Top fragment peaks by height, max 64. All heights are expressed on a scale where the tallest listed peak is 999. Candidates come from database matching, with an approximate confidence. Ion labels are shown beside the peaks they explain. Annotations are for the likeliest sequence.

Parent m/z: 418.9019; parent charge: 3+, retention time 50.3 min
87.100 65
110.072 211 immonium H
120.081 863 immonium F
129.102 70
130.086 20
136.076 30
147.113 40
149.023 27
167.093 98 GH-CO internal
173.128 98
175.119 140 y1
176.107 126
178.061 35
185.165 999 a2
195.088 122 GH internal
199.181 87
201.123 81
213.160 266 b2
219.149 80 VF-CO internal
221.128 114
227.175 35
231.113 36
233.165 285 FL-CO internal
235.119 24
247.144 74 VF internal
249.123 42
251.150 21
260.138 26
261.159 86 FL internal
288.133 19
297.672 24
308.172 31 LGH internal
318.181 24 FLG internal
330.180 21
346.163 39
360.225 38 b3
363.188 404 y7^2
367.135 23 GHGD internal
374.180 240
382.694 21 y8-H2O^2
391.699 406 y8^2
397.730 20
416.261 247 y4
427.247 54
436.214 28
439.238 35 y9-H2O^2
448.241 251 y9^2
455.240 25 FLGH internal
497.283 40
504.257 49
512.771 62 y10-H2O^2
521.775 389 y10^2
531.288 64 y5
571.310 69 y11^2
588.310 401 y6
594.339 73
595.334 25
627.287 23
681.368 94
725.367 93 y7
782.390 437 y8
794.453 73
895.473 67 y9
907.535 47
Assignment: LVFLGHGDAGIR
Match confidence: 99%
Mods: none | Calculated mass: 1253.6881 Da | Mass error: -3.3 ppm | Intensity explained: 77% | Cleavages seen: 9 of 11 | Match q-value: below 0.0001 | From protein: Linocin_M18 bacteriocin protein (Pden_4015, A1B987) | Organism: Paracoccus denitrificans | Observed mass: 1253.684 Da | Residues the ladder does not order: A9-I11

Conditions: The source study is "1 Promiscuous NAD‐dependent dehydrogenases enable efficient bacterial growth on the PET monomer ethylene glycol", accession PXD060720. The sample material stems from Paracoccus denitrificans SD1. Recorded for this sample: material: cells. The sample was digested using trypsin. Spectra from Orbitrap Exploris 480, fragmentation method HCD.